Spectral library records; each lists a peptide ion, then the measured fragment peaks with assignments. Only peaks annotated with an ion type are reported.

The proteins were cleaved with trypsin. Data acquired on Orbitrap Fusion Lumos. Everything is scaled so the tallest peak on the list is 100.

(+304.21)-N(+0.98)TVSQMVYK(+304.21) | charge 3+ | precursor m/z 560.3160
[136.075,10] "imm. Y"
[216.098,11] "int. SQ"
[305.213,6] "tag ion"
[307.694,4] "y2^2"
[347.136,1] "int. SQM"
[420.241,29] "b1"
[451.319,51] "y1"
[503.277,15] "b2-H2O"
[521.288,51] "b2"
[592.359,5] "a3"
[596.369,1] "y2-H2O"
[602.346,4] "b3-H2O"
[614.382,100] "y2"
[620.356,42] "b3"
[679.393,2] "a4"
[689.377,20] "b4-H2O"
[707.387,13] "b4"
[713.450,23] "y3"
[807.454,8] "a5"
[817.437,13] "b5-H2O"
[835.446,62] "b5"
[844.491,7] "y4"
[938.493,4] "a6"
[949.461,2] "b6-NH3"
[966.486,16] "b6"
[1065.555,1] "b7"
Estimated confidence: 0.99

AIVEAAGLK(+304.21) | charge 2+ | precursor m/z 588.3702
[157.133,22] "a2"
[185.128,49] "b2"
[229.118,24] "int. VE"
[272.124,14] "int. EAA"
[284.196,25] "b3"
[300.155,25] "int. VEA"
[305.215,16] "tag ion"
[371.191,9] "int. VEAA"
[413.239,14] "b4"
[451.320,100] "y1"
[564.403,28] "y2"
[621.426,88] "y3"
[692.462,56] "y4"
[763.498,38] "y5"
[874.534,8] "y6-H2O"
[892.539,24] "y6"
Estimated confidence: 0.99

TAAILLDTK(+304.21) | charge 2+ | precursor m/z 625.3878
[173.092,35] "b2"
[199.180,9] "int. IL-CO"
[227.175,10] "int. IL"
[244.129,100] "b3"
[305.213,7] "tag ion"
[329.218,28] "a4"
[339.201,7] "b4-H2O"
[357.213,49] "b4"
[442.303,7] "a5"
[451.320,34] "y1"
[452.286,11] "b5-H2O"
[470.296,12] "b5"
[534.356,3] "y2-H2O"
[552.367,61] "y2"
[565.370,2] "b6-H2O"
[649.383,9] "y3-H2O"
[650.371,1] "y3-NH3"
[667.394,83] "y3"
[762.466,7] "y4-H2O"
[780.478,69] "y4"
[875.553,3] "y5-H2O"
[893.561,45] "y5"
[1006.643,3] "y6"
Estimated confidence: 0.99